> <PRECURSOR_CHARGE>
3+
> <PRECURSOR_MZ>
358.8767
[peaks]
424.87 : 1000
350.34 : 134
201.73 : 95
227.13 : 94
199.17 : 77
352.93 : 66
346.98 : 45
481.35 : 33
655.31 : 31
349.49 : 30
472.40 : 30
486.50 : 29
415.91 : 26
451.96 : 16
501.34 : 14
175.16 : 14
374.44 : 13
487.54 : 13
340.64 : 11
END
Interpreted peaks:
y1: 175.16
y3^2: 201.73
y7^2: 424.87
y8^2: 481.35
b2: 227.13
y7-H2O^2: 415.91
y8-H2O^2: 472.40
b6-H2O: 655.31
a2: 199.17
prec-H2O^3: 352.93
Peptide call: LITTEDVKR
ID confidence: very high
Modifications: none; Intensity explained: 83%; Bonds covered: 4 of 8; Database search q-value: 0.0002; Neutral mass: 1073.608 Da; Order not fixed by the main ion series: T3-D6, V7-K8

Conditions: Organisms in this study: Bathymodiolus thermophilus and Bathymodiolus azoricus. Experimental condition: material: gill tissue. Cleaved with trypsin. Fragment m/z values are accurate only to about 0.5.